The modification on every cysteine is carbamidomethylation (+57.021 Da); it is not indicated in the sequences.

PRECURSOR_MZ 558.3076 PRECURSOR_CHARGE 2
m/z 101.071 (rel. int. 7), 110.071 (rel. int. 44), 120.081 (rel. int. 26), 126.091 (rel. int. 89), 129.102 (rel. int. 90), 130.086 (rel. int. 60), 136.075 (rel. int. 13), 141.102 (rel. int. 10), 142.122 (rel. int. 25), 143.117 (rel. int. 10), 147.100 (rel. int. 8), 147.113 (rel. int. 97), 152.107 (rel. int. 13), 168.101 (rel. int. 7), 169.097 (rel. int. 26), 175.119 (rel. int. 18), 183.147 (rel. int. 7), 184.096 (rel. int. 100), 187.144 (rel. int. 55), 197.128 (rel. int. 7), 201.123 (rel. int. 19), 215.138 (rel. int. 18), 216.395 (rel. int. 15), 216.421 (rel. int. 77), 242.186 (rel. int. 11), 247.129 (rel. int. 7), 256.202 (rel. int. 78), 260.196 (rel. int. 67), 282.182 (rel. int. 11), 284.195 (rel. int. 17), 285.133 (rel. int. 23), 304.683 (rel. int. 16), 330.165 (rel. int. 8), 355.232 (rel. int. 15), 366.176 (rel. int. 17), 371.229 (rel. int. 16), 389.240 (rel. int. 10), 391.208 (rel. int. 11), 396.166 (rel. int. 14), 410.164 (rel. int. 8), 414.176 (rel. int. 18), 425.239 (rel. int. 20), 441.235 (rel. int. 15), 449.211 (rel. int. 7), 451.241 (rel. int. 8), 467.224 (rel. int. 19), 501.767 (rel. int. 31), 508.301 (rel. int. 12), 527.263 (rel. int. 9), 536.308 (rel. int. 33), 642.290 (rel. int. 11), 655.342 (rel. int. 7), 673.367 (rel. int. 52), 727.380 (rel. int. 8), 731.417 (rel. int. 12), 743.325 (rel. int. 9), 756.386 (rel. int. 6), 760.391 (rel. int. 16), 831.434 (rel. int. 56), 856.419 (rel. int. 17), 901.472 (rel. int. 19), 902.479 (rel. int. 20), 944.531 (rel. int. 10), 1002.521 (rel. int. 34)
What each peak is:
110.071 imm H
120.081 imm F
129.102 y1-H2O
130.086 y1-NH3
147.113 y1
187.144 a2
197.128 b2-H2O
215.138 b2
242.186 y2-H2O
260.196 y2
371.229 y3-H2O
389.240 y3
396.166 internal HFE-H2O
414.176 internal HFE
425.239 b3-H2O
449.211 internal TK[Succinyl]H-H2O
451.241 y6(2+)
467.224 internal TK[Succinyl]H
501.767 y7(2+)
527.263 internal HFEL
536.308 y4
642.290 internal K[Succinyl]HFE
673.367 y5
727.380 b5
856.419 b6
901.472 y6
902.479 y6 13C
1002.521 y7
Assignment: ITK[Succinyl]HFELK
ID confidence: very high
Next best: nothing close
Formula: C52H82N12O15 | Calculated mass: 1114.6023 Da | Intensity explained: 51% | Cleavages seen: 7 of 7 | Organism: Mus musculus | Observed mass: 1114.601 Da | Residues the ladder does not order: none

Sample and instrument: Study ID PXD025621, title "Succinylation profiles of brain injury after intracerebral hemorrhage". The sample was sourced from Mus musculus. Sample details: strain: C57BL/6; material: brain tissue; treatment: sham (saline injection); time: 3 days after surgery; extract: succinyllysine-enriched peptides. Digestion: trypsin. Recorded with HCD fragmentation (instrument: Q Exactive HF).